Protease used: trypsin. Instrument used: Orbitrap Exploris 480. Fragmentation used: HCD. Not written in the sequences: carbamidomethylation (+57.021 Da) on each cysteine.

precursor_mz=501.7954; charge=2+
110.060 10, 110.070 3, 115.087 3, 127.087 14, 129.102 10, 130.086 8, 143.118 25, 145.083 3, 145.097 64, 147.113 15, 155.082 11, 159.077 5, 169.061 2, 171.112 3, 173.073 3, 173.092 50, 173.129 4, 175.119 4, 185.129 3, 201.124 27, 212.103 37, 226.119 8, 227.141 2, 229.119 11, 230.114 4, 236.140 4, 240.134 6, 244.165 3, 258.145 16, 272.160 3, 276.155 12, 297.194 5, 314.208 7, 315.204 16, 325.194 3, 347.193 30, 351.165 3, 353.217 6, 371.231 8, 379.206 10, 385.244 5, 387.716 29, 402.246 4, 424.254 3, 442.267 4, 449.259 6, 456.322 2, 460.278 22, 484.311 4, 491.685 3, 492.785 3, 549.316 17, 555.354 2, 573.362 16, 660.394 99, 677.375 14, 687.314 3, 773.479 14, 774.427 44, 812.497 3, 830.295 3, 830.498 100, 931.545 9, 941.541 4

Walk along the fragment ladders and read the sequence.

From precursor m/z 501.7954 and charge 2+, the neutral mass comes to 1001.576 Da.

Reading the y ions from the C-terminus, with water plus a proton (19.018) as the start:
y1 147.113: +128.095 = K
y2 276.155: +129.042 = E
y3 347.193: +71.038 = A
y4 460.278: +113.085 = L/I
y5 573.362: +113.084 = L/I
y6 660.394: +87.032 = S
y7 773.479: +113.085 = L/I
y8 830.498: +57.019 = G
y9 931.545: +101.047 = T
Subtract the last y ion from the whole peptide (MH+): 71.04 = A

b series from the N-terminal end, starting value H+ (1.007):
b2 173.092: +172.085 = a gap that could be A + T
b3 230.114: +57.022 = G

The spectrum is assigned to ATGISLIAEK, calculated mass 1001.576 Da. The steps do not tell L from I, so the letters chosen there are not shown by the ladders.

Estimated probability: 0.99
Marked peaks:
129.102,y1-18
130.086,y1-17
143.118,internal GI-28
145.097,a2
147.113,y1
155.082,b2-18
159.077,internal TG
171.112,internal GI
173.092,b2
173.129,internal IS-28
185.129,internal IA
201.124,internal IS
212.103,b3-18
230.114,b3
258.145,y2-18
272.160,internal TGI
276.155,y2
314.208,internal ISL
347.193,y3
371.231,internal GISL
385.244,internal SLIA
442.267,y4-18
460.278,y4
492.785,p-18(2+)
555.354,y5-18
573.362,y5
660.394,y6
773.479,y7
830.498,y8
931.545,y9